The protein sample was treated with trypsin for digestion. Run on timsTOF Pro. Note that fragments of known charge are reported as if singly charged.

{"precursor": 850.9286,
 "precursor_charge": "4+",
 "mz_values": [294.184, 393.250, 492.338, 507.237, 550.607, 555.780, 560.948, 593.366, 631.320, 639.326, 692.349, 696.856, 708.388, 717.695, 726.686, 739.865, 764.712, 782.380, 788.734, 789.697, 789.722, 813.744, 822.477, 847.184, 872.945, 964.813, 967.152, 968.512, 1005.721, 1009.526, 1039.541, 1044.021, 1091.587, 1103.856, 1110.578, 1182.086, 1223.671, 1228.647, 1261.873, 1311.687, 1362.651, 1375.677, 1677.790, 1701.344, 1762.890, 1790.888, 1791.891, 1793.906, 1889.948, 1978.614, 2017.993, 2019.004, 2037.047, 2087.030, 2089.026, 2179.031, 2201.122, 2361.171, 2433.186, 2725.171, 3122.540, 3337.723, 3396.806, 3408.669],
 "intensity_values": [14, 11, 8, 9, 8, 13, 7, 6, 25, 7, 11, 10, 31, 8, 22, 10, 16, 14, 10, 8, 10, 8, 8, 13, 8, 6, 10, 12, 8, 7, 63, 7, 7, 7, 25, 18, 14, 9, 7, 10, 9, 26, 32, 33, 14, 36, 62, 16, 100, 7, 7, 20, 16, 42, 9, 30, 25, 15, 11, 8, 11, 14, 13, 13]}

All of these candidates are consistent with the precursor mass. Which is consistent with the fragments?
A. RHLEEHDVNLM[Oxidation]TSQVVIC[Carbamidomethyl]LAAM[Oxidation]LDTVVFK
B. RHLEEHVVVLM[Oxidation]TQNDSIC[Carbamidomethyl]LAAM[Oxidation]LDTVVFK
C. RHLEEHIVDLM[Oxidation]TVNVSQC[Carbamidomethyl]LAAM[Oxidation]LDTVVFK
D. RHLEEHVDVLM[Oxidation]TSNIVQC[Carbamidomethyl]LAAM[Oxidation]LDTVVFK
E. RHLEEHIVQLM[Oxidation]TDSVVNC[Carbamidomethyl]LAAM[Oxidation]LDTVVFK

D fits best. How many b and y ions does each candidate match? 13 for A, 13 for B, 14 for C, 19 for D and 13 for E.

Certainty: confident, 99%
Fragment matches:
294.184 → y2
393.250 → y3
593.366 → y5
692.349 → y12^2
708.388 → y6
726.686 → b18^3
782.380 → b13^2
968.512 → y8
1009.526 → b17^2
1039.541 → y9
1110.578 → y10
1223.671 → y11
1228.647 → b10
1311.687 → b11-64
1375.677 → b11
1677.790 → b14
1762.890 → a15
1790.888 → b15
1791.891 → b15 isotope
1889.948 → b16
2017.993 → b17
2433.186 → b21